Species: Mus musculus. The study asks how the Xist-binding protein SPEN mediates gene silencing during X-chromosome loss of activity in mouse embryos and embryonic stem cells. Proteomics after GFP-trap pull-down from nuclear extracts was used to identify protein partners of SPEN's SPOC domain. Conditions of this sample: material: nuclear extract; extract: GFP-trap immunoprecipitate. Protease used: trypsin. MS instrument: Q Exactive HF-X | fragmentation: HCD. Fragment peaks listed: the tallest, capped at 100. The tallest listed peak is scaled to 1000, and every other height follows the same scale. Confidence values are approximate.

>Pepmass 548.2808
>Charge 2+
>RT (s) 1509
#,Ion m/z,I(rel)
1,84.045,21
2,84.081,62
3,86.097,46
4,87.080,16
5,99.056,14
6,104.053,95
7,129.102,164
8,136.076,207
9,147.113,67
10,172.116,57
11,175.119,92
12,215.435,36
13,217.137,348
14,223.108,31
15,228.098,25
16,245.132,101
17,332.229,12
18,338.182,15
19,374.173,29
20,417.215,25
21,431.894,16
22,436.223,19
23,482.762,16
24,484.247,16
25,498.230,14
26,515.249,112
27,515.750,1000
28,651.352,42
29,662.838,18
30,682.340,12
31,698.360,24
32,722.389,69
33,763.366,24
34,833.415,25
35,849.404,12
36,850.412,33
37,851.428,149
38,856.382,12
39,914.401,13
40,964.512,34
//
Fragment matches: 84.05 -> imm. E-H2O; 84.08 -> imm. K-NH3; 86.10 -> imm. L/I; 104.05 -> imm. M; 129.10 -> y1-H2O; 147.11 -> y1; 217.14 -> a2; 245.13 -> b2; 374.17 -> b3; 417.22 -> y8-H2O++; 482.76 -> y9++; 651.35 -> y6; 722.39 -> y7; 833.42 -> y8-H2O; 851.43 -> y8; 964.51 -> y9
ID: MLEAMGTSKK
Match confidence: 99%
Modified residues: none | Elemental formula: C45H82N12O15S2 | Calculated mass: 1094.5464 Da | Bond coverage: 5 of 9 | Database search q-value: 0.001 | Protein match: Protein FAM32A (Fam32a, Q9CR80) | Taxon: Mus musculus